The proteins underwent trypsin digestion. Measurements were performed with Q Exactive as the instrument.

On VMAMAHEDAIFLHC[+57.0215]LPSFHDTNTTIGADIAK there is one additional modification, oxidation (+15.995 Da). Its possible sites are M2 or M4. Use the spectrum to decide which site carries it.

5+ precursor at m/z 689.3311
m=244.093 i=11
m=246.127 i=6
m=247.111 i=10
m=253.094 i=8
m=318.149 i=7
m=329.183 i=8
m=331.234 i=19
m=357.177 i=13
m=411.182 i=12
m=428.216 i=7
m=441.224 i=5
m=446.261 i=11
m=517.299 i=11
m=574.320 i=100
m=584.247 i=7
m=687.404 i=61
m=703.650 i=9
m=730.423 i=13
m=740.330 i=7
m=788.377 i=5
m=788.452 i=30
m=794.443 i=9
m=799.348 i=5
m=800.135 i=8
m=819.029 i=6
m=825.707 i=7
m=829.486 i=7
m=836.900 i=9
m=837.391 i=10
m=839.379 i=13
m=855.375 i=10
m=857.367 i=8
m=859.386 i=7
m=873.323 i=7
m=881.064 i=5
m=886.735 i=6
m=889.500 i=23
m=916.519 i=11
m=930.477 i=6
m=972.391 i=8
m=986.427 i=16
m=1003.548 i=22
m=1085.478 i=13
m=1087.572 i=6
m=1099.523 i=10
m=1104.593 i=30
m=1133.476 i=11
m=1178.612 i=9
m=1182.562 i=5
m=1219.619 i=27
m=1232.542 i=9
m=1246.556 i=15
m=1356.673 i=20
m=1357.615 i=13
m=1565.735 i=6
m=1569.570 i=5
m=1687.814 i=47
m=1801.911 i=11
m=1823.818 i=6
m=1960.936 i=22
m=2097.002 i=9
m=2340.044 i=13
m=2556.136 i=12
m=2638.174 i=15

Answer: M2 (VM[+15.9949]AMAHEDAIFLHC[+57.0215]LPSFHDTNTTIGADIAK). M2 fits b2+ at 247.111 and b3+ at 318.149; the alternative, M4, fails to.

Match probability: 0.98
Peak labels: {"int. GAD": 244.093, "b2+": 247.111, "int. HD": 253.094, "b3+": 318.149, "y3+": 331.234, "int. IGAD": 357.177, "int. LHC[+57.0215]": 411.182, "y4+": 446.261, "y5+": 517.299, "y6+": 574.320, "int. PSFHD": 584.247, "y7+": 687.404, "y8+": 788.452, "y9+": 889.500, "b9+": 972.391, "y10+": 1003.548, "b10+": 1085.478, "y11-NH3+": 1087.572, "y11+": 1104.593, "y12+": 1219.619, "b11+": 1232.542, "y13+": 1356.673, "y18+": 1960.936, "b23-NH3+": 2638.174}